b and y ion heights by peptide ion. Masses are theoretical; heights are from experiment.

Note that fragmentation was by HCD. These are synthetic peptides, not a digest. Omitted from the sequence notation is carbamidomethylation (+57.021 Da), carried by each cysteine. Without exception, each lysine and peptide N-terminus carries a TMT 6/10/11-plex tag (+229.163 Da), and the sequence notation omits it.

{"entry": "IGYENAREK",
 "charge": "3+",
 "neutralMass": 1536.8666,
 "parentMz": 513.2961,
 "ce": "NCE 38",
 "mz_values": [343.25,366.73,376.28,400.28,423.75,488.27,505.32,517.29,563.34,569.81,581.81,598.32,692.38,806.42,877.46],
 "intensity_values": [8,4,24,10,24,2,29,5,22,4,4,27,100,9,3],
 "label": ["b1+","y4++","y1+","b2+","y5++","y6++","y2+","b7++","b3+","y7++","b8++","y8++","b4+","b5+","b6+"]}

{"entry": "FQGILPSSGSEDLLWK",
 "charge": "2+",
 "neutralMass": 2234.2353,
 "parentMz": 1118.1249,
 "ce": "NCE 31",
 "mz_values": [376.28,377.24,505.30,562.36,675.40,724.39,780.93,788.49,885.54,903.55,972.57,1059.60,1176.65,1263.68,1332.70,1350.71,1447.76,1560.85,1673.93,1730.95,1859.01],
 "intensity_values": [22,13,15,27,48,3,2,100,4,8,3,7,9,4,3,4,85,24,13,10,4],
 "label": ["y1+","b1+","b2+","y2+","b4+","y11++","y12++","b5+","b6+","y5+","b7+","b8+","y8+","y9+","b11+","y10+","y11+","y12+","y13+","y14+","y15+"]}

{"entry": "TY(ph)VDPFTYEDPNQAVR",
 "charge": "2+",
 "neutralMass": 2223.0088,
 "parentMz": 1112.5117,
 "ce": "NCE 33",
 "mz_values": [175.12,274.19,331.22,546.26,574.25,673.32,684.38,788.34,799.41,928.45,1032.46,1091.51,1192.56,1425.62,1436.68,1540.64,1551.71],
 "intensity_values": [8,1,5,1,6,8,100,75,5,2,5,4,3,3,35,17,3],
 "label": ["y1+","y2+","b1+","y9++","b2+","b3+","y6+","b4+","y7+","y8+","b6+","y9+","y10+","b9+","y12+","b10+","y13+"]}

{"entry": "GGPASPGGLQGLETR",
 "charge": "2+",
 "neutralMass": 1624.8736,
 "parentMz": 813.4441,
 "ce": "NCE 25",
 "mz_values": [175.12,276.17,287.19,344.21,405.21,441.27,512.30,514.28,575.31,599.34,641.84,816.46,873.48,923.51,1027.55,1051.57,1114.59,1282.68,1339.70,1350.72,1451.77],
 "intensity_values": [23,100,20,36,5,2,31,2,10,92,3,3,4,13,59,15,14,16,9,38,8],
 "label": ["y1+","y2+","b1+","b2+","y3+","b3+","b4+","y10++","y5+","b5+","y13++","y7+","y8+","b9+","y10+","b10+","y11+","y13+","y14+","b13+","b14+"]}